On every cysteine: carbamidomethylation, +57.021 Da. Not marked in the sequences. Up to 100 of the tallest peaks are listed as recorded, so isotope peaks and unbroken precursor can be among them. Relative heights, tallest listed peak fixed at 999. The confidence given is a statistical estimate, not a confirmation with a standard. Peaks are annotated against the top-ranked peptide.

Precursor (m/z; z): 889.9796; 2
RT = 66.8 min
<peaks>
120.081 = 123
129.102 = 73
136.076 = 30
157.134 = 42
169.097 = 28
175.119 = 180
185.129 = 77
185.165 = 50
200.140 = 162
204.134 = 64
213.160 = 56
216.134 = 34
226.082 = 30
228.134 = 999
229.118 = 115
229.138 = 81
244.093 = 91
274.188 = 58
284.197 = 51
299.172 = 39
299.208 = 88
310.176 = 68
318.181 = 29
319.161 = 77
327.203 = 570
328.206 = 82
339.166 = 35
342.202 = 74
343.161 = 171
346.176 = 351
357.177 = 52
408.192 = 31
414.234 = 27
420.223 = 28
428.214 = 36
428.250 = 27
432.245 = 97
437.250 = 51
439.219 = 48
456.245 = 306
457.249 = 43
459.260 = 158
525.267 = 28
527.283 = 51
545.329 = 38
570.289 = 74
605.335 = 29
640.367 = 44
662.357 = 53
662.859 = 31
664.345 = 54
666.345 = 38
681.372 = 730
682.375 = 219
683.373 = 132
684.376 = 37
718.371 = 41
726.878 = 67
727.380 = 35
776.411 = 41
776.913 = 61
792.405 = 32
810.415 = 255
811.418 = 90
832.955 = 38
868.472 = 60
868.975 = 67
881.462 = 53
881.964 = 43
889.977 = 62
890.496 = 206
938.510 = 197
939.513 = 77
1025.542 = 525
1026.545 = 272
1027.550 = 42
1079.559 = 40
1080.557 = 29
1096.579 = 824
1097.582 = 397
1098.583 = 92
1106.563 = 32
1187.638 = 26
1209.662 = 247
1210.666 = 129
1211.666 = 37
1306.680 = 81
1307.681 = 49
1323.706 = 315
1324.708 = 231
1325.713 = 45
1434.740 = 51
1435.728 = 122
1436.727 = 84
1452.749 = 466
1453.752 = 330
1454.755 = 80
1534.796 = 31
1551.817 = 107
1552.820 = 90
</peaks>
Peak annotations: 175.119 is y1+ +R | 274.188 is y2+ +V | 437.250 is y3+ +Y | 681.372 is y5+ +PF | 810.415 is y6+ +E | 938.510 is y7+ +K | 1025.542 is y8+ +S | 1096.579 is y9+ +A | 1209.662 is y10+ +L | 605.335 is y10++ | 1323.706 is y11+ +N | 662.357 is y11++ | 1452.749 is y12+ +E | 726.878 is y12++ | 1551.817 is y13+ +V | 776.411 is y13++ | 832.955 is y14++ +L | 228.134 is b2+ +[+43.0058]-AL | 327.203 is b3+ +V | 456.245 is b4+ +E | 570.289 is b5+ +N | 420.223 is y3-NH3+ | 664.345 is y5-NH3+ | 792.405 is y6-H2O+ | 1079.559 is y9-NH3+ | 1306.680 is y11-NH3+ | 1434.740 is y12-H2O+ | 1435.728 is y12-NH3+ | 718.371 is y12-NH3++ | 1534.796 is y13-NH3+ | 666.345 is b6-NH3+ | 200.140 is a2+ | 299.208 is a3+ | 428.250 is a4+ | 881.462 is prec-NH3++ | 889.977 is prec++ | 157.134 is internal LA-CO | 185.129 is internal LA | 185.165 is internal LV-CO | 213.160 is internal LV | 216.134 is internal SK | 226.082 is internal EN-H2O | 229.118 is internal VE | 244.093 is internal EN | 299.172 is internal NLA | 339.166 is internal ENL-H2O | 342.202 is internal LVE | 343.161 is internal VEN | 357.177 is internal ENL | 408.192 is internal PFY | 428.214 is internal ENLA | 120.081 is imm. F | 136.076 is imm. Y | 229.138 is b2+ M+1 | 328.206 is b3+ M+1 | 457.249 is b4+ M+1 | 662.859 is y11++ M+1 | 682.375 is y5+ M+1 | 683.373 is y5+ M+2 | 684.376 is y5+ M+3 | 727.380 is y12++ M+1 | 776.913 is y13++ M+1 | 811.418 is y6+ M+1 | 881.964 is prec-NH3++ M+1 | 939.513 is y7+ M+1 | 1026.545 is y8+ M+1 | 1027.550 is y8+ M+2 | 1080.557 is y9-NH3+ M+1 | 1097.582 is y9+ M+1 | 1098.583 is y9+ M+2 | 1210.666 is y10+ M+1 | 1211.666 is y10+ M+2 | 1307.681 is y11-NH3+ M+1 | 1324.708 is y11+ M+1 | 1325.713 is y11+ M+2 | 1436.727 is y12-NH3+ M+1 | 1453.752 is y12+ M+1 | 1454.755 is y12+ M+2 | 1552.820 is y13+ M+1
Peptide: [+43.0058]-ALVENLASKEPFYVR, probability 99%
Bond coverage: 13 of 14
Protein: Unconventional myosin-Ig (MYO1G, B0I1T2)
Species: Homo sapiens
Precursor neutral mass: 1777.945 Da

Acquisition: The biological source of the sample is Homo sapiens. Recorded for this sample: clinical group: histologically normal; time: adult; material: natural killer cells; extract: basic reversed-phase peptide fractionation; method: basic reversed-phase fractionation, LTQ Orbitrap Elite; fraction: 16. Fragmentation | HCD.